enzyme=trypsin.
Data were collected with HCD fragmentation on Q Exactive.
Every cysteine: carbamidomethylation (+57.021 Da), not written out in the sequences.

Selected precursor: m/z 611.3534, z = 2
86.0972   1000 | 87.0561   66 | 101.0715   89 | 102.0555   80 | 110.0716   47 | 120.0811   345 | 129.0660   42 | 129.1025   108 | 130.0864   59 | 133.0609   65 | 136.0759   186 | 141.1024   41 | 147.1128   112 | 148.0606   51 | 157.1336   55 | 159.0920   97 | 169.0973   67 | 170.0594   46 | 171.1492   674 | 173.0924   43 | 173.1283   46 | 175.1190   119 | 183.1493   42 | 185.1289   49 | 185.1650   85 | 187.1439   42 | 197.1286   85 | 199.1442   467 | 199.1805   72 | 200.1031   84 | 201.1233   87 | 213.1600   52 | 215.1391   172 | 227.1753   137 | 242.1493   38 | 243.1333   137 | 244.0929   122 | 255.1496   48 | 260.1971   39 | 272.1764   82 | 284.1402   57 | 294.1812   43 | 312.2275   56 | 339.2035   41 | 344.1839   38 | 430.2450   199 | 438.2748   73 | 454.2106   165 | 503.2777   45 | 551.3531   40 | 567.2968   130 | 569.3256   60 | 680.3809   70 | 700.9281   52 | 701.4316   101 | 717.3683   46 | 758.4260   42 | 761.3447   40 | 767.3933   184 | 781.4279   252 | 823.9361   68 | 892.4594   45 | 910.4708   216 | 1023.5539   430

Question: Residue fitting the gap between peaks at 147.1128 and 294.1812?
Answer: Here the gap is 147.0684, a match for phenylalanine (F) with its residue mass of 147.0684.

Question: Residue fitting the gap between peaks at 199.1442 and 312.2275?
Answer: Difference 113.0833, in line with leucine or isoleucine (L/I) (residue mass 113.0841).

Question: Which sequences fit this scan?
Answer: VVLETLLCFK
Conf.: very strong, 99%

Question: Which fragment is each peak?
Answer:
* 86.0972 = imm L/I
* 102.0555 = imm E
* 120.0811 = imm F
* 129.1025 = y1-H2O
* 130.0864 = y1-NH3
* 147.1128 = y1
* 171.1492 = a2
* 185.1650 = int. VL-CO
* 187.1439 = int. TL-CO
* 197.1286 = int. TL-H2O
* 199.1442 = b2
* 199.1805 = int. LL-CO
* 213.1600 = int. VL
* 215.1391 = int. TL
* 227.1753 = int. LL
* 243.1333 = int. LE
* 294.1812 = y2
* 312.2275 = b3
* 344.1839 = int. LET
* 454.2106 = y3
* 503.2777 = y8-H2O++
* 567.2968 = y4
* 680.3809 = y5
* 781.4279 = y6
* 892.4594 = y7-H2O
* 910.4708 = y7
* 1023.5539 = y8

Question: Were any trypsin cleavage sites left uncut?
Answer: No site was missed.

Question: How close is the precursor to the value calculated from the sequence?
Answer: The deviation from the calculated m/z of 611.3492 is +6.8 ppm.

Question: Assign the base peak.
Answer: The peak at m/z 86.0972 comes from imm L/I, that is, the immonium ion of leucine or isoleucine.